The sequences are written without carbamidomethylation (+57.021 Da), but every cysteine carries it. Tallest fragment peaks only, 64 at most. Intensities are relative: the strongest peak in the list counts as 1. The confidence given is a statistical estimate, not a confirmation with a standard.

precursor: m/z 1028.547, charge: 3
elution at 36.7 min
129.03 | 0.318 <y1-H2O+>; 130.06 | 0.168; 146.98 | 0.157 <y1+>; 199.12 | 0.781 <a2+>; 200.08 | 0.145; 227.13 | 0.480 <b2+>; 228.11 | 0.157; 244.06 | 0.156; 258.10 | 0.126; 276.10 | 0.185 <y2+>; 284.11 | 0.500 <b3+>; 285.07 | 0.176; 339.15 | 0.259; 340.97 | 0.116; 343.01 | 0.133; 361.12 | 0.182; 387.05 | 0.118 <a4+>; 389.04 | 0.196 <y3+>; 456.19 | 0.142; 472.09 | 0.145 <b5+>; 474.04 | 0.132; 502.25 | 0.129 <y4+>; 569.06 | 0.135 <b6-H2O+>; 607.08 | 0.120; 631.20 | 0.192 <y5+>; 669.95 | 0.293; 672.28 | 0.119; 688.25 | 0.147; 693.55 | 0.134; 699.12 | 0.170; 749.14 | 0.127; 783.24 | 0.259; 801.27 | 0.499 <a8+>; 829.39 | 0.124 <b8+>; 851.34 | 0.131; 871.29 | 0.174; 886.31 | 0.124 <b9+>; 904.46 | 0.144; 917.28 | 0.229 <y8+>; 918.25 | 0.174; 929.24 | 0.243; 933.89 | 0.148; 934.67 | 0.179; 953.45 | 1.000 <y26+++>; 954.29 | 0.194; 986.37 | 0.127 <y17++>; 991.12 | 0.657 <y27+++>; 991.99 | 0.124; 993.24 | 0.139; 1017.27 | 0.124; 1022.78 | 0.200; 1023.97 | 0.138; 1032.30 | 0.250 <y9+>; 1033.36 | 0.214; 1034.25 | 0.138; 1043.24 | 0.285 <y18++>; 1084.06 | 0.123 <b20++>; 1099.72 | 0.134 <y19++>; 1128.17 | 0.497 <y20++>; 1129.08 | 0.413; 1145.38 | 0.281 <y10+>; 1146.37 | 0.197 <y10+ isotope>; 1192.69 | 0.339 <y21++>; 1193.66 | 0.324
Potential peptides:
* LLGMGDIEGLIDKVNELKLDGNDELLEK, near certain, 99%
Mods: none | Chemical formula: C134H227N33O47S | Matched intensity: 56% | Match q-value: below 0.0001 | Protein match: Signal recognition particle 54 kDa protein (Srp54k, Q8T3P8) | Residues: 294-321 | Precursor neutral mass: 3082.619 Da | Order taken from the database: M4-G5, D6-I7, D12-K18, G21-D23

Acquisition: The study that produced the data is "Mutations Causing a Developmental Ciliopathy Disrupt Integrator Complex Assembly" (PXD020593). Organisms in this study: Drosophila melanogaster and Homo sapiens. Conditions of this sample: strain: S2. Digestion of the proteins employed trypsin. Recorded on Orbitrap Fusion. MS2 resolution: low (0.5 m/z tolerance).